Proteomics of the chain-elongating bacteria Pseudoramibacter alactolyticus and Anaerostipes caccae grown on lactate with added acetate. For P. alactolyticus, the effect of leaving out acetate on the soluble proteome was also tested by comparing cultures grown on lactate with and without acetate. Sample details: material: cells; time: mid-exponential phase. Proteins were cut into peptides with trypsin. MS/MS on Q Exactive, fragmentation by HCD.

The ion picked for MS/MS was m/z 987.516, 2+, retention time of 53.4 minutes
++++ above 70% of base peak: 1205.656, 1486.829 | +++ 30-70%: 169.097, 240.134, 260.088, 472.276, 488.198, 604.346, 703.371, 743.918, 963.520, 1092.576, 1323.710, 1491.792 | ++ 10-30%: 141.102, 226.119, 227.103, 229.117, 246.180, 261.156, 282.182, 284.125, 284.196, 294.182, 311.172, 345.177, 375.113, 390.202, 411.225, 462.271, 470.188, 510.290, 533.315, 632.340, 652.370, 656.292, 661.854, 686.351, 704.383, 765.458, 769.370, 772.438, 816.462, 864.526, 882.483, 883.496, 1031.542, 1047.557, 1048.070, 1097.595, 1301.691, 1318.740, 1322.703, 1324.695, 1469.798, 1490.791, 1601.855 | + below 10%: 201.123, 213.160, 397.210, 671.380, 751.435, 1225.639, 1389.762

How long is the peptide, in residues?
Residues: 18.

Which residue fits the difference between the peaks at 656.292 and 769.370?
The peaks are 113.078 apart, matching leucine or isoleucine (L/I) with residue mass 113.084.

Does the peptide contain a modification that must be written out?
No.

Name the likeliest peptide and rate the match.
SGDLDPAILEFIANKENK
How sure: 0.99

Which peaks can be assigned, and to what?
141.102 = PA-CO internal, 169.097 = PA internal, 201.123 = DL-CO internal, 229.117 = DL internal, 260.088 = b3, 261.156 = y2, 282.182 = PAI internal, 284.125 = DPA internal, 390.202 = y3, 397.210 = LDPA internal, 470.188 = b5-H2O, 488.198 = b5, 632.340 = y5, 656.292 = b7, 671.380 = PAILEF internal, 686.351 = y6-NH3, 703.371 = y6, 743.918 = y13++, 769.370 = b8, 816.462 = y7, 963.520 = y8, 1092.576 = y9, 1205.656 = y10, 1301.691 = y11-NH3, 1318.740 = y11, 1324.695 = b13-H2O, 1389.762 = y12, 1469.798 = y13-NH3, 1486.829 = y13, 1601.855 = y14

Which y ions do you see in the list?
y2, y3, y5, y6, y7, y8, y9, y10, y11, y12, y13 and y14.

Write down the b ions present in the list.
b3, b5, b7 and b8.

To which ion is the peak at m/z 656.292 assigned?
That peak, m/z 656.292, is b7: the first 7 residues (SGDLDPA), charge 1+.

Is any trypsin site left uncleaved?
1 altogether: after K15.